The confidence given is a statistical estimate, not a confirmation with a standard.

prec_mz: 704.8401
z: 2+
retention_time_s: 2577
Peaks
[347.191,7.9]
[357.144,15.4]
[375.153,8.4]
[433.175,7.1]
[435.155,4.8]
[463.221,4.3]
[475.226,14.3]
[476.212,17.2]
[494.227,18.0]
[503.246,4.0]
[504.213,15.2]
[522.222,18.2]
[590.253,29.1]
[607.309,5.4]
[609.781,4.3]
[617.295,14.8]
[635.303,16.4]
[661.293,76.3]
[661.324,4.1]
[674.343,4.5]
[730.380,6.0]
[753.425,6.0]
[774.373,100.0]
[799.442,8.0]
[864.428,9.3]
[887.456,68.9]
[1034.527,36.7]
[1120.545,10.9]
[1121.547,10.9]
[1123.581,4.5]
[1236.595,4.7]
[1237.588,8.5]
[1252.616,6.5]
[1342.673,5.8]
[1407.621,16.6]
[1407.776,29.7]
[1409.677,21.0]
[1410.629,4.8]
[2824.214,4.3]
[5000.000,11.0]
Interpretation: ATDSFIIADEGNR (0.99)
Mods: none | Calculated monoisotopic mass: 1407.6630 Da | Share of listed intensity explained: 70% | Bonds covered: 8 of 12 | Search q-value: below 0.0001
Peaks accounted for:
| m/z | ion |
|---|---|
| 774.373 | y7 |
| 661.293 | y6 |
| 887.456 | y8 |
| 1034.527 | y9 |
| 590.253 | y5 |
| 522.222 | b5 |
| 494.227 | a5 |
| 635.303 | b6 |
| 357.144 | b4-H2O |
| 504.213 | b5-H2O |
| 617.295 | b6-H2O |
| 475.226 | y4 |
| 1121.547 | y10 |
| 375.153 | b4 |
| 730.380 | b7-H2O |
| 607.309 | a6 |
| 1236.595 | y11 |
| 463.221 | DSFI internal |

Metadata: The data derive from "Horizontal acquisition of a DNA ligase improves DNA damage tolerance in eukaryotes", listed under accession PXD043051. The sample comes from Adineta vaga. The sample: material: whole animal soluble protein extract. The proteins underwent trypsin digestion. The instrument used was timsTOF Pro.